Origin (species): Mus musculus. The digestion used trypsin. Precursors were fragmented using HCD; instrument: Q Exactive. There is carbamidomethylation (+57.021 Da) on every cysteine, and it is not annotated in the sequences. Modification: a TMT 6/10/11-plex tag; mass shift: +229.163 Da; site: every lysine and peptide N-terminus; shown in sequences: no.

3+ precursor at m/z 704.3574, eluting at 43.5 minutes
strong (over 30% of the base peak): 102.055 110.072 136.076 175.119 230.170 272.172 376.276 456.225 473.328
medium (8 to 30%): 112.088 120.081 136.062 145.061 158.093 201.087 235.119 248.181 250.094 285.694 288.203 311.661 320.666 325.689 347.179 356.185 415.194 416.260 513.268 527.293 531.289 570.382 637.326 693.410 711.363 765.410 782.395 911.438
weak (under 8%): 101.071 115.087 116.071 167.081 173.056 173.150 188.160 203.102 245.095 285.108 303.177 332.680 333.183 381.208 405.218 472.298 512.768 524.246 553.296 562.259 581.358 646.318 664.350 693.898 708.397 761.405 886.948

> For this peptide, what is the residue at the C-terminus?
Arginine (R).

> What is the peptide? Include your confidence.
HADSAAELAEQIDN(deam)LQR (98%)

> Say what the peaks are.
y1 = 175.119; y2 = 303.177; y3 = 416.260; y4 = 531.289; y5 = 646.318; b3 = 553.296; b4 2+ = 320.666; b5 = 711.363; b5 2+ = 356.185; b6 = 782.395; b7 = 911.438; b7 2+ = 456.225; b8 2+ = 512.768; y1-NH3 = 158.093; b4-H2O 2+ = 311.661; b5-H2O 2+ = 347.179; imm Q = 101.071; imm E = 102.055; imm H = 110.072; imm R-NH3 = 112.088; tag ion = 230.170

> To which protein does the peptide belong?
Myosin-3 (Myh3, P13541), residues 1197 to 1213.

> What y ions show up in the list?
y1, y2, y3, y4 and y5.

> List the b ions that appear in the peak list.
b3, b4, b5, b6, b7 and b8.